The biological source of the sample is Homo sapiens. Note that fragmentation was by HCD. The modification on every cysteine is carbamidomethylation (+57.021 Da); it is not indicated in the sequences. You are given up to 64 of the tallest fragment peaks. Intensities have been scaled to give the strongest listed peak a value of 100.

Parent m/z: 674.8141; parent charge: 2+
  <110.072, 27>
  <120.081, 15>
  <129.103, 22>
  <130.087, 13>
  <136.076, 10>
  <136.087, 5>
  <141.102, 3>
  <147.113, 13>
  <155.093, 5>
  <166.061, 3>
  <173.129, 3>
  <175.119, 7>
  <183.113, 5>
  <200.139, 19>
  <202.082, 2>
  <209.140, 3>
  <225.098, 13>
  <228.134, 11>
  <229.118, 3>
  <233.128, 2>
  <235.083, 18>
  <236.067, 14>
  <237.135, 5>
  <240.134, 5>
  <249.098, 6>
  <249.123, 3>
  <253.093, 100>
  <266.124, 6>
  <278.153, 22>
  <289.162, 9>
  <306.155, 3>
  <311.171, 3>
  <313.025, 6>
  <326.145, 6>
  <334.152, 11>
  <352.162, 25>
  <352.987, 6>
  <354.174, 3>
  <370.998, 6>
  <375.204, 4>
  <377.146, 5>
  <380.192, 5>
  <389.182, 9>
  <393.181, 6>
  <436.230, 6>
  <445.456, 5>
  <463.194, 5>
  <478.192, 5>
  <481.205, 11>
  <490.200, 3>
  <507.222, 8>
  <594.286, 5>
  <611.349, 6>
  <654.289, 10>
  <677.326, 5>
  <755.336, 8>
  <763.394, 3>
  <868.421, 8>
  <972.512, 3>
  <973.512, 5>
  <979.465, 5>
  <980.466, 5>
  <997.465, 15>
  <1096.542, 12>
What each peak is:
- H immonium, 110.072
- F immonium, 120.081
- y(1)-H2O, 129.103
- y(1)-NH3, 130.087
- y(1), 147.113
- int. HV-CO, 209.140
- a(2), 225.098
- int. VE, 229.118
- b(2)-H2O, 235.083
- int. HV, 237.135
- int. TF, 249.123
- b(2), 253.093
- y(2), 278.153
- b(3)-H2O, 334.152
- b(3), 352.162
- int. FND, 377.146
- y(3), 393.181
- b(4)-H2O, 463.194
- int. TFND, 478.192
- b(4), 481.205
- y(4)-NH3, 490.200
- y(4), 507.222
- b(5), 594.286
- y(5), 654.289
- b(6)-H2O, 677.326
- y(6), 755.336
- y(7), 868.421
- y(8), 997.465
- y(9), 1096.542
Peptide: DHVELTFNDMK
Confidence: 0.99
Other contenders: -
Modifications: none | Calculated monoisotopic mass: 1347.6129 Da | Mass error: +0.6 ppm | Intensity explained: 66% | Taxon: Homo sapiens | Measured neutral mass: 1347.614 Da | Order not shown by the fragments: D1-H2